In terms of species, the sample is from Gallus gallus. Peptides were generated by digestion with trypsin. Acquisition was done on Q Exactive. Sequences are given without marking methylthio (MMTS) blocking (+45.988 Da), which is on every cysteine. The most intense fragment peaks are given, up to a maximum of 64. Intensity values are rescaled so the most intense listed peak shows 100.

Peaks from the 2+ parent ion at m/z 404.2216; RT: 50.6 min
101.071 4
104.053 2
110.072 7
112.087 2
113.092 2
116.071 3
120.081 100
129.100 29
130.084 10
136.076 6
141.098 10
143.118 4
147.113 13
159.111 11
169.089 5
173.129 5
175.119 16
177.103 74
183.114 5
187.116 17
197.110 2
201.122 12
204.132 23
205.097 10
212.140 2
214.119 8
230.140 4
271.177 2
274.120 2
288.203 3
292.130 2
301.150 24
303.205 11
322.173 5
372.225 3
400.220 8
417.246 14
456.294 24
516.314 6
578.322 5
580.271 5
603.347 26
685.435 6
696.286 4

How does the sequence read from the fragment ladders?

The uncharged mass of the precursor at m/z 404.2216 (2+) is 806.429 Da.

y fragments, read from the C-terminus, starting with one water and one proton (19.018):
y1 147.113: +128.095 = K
y2 204.132: +57.019 = G
y3 303.205: +99.073 = V
y4 417.246: +114.041 = N
y5 516.314: +99.068 = V
y6 603.347: +87.033 = S
MH+ exceeds the last y ion by 204.09, corresponding to tentatively F + G, order unknown

Stepping through the b ions from the N-terminus, beginning from a proton (1.007):
b2 205.097: +204.090 = tentatively F + G, order unknown
b3 292.130: +87.033 = S

Result: [204.090 Da]SVNVGK, incomplete where a mass is shown.

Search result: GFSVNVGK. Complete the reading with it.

The gap of 204.090 is GF, calculated 204.090.
The whole peptide comes to 806.429 Da, against 806.429 measured.

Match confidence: firm
Peak labels: {"imm. F": 120.08, "a2": 177.10, "y6": 603.35, "int. SVN": 301.15, "y2": 204.13, "y4": 417.25, "y1": 147.11, "y3": 303.21, "b2": 205.10, "int. VN": 214.12, "y4-17": 400.22, "y5": 516.31, "b3-18": 274.12, "b3": 292.13}